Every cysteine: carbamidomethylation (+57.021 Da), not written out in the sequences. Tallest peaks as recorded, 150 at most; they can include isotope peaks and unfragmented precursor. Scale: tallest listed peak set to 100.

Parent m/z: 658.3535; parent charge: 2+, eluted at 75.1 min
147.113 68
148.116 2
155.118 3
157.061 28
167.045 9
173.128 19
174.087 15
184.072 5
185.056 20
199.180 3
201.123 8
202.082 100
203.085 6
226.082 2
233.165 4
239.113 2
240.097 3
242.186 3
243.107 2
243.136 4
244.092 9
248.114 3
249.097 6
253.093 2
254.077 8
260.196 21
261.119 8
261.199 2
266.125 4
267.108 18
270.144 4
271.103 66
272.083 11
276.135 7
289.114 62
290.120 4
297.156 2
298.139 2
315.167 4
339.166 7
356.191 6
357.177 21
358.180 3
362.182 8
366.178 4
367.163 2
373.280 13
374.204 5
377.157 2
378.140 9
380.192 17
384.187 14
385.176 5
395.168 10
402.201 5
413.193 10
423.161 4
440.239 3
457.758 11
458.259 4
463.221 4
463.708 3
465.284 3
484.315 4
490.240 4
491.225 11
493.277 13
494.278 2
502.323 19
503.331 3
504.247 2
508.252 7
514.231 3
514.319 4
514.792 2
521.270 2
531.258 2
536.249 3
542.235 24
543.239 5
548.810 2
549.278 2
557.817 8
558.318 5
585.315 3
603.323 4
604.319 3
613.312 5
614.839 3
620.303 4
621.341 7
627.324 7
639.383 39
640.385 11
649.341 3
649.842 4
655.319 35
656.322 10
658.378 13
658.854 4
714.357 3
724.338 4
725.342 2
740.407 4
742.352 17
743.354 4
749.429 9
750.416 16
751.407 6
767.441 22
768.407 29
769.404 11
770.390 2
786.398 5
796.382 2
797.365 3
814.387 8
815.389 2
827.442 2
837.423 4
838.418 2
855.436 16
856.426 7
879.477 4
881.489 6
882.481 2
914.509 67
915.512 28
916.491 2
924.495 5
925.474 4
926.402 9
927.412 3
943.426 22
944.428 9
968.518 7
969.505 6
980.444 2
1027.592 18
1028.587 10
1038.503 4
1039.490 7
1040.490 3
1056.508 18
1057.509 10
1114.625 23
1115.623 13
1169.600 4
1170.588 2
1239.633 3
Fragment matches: y1 147.113; y2 260.196; y3 373.280; y4 502.323; y5 639.383; y6 767.441; y7 914.509; y7++ 457.758; y8 1027.592; y9 1114.625; y9++ 557.817; y10++ 614.839; b2 202.082; b3 289.114; b4 402.201; b7 814.387; b8 943.426; b9 1056.508; b10 1169.600; y2-H2O 242.186; y4-H2O 484.315; y6-H2O 749.429; y6-NH3 750.416; y9-H2O++ 548.810; b2-H2O 184.072; b2-NH3 185.056; b3-H2O 271.103; b4-H2O 384.187; b5-H2O 531.258; b7-NH3 797.365; b8-NH3 926.402; b8-NH3++ 463.708; b9-H2O 1038.503; b9-NH3 1039.490; a2 174.087; a3 261.119; a4 374.204; prec-NH3++ 649.842; internal-SL-CO 173.128; internal-SL 201.123; internal-HE-CO 239.113; internal-EL 243.136; internal-HE-H2O 249.097; internal-QH 266.125; internal-HE 267.108; internal-FQ 276.135; internal-NSL-H2O 297.156; internal-NSL 315.167; internal-HEL-H2O 362.182; internal-QHE-H2O 377.157; internal-HEL 380.192; internal-QHE 395.168; internal-FQH 413.193; internal-HELI 493.277; internal-QHEL 508.252; internal-FQHE 542.235; y1 iso1 148.116; b2 iso1 203.085; y2 iso1 261.199; b3 iso1 290.120; y7++ iso1 458.259; internal-HELI iso1 494.278; y4 iso1 503.331; internal-FQHE iso1 543.239; y9++ iso1 558.318; y5 iso1 640.385; b7 iso1 815.389; y7 iso1 915.512; b8-NH3 iso1 927.412; b8 iso1 944.428; y8 iso1 1028.587; b9-NH3 iso1 1040.490; b9 iso1 1057.509; y9 iso1 1115.623
Top candidate: SNSLFQHELIK
Estimated confidence: 99%
Theoretical neutral mass: 1314.6932 Da; Mass error: -0.6 ppm; Matched intensity: 69%; Bond coverage: 10 of 10; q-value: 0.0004

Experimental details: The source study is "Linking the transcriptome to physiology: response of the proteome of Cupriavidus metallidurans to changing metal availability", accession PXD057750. Sample source (organism): Cupriavidus metallidurans CH34. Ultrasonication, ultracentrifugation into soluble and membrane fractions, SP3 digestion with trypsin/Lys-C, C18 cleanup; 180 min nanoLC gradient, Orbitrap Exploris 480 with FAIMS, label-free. Conditions of this sample: medium: Tris-buffered mineral salt medium with sodium gluconate. Cleaved with trypsin. The peptide ions were fragmented by HCD; the mass spectrometer was Orbitrap Exploris 480.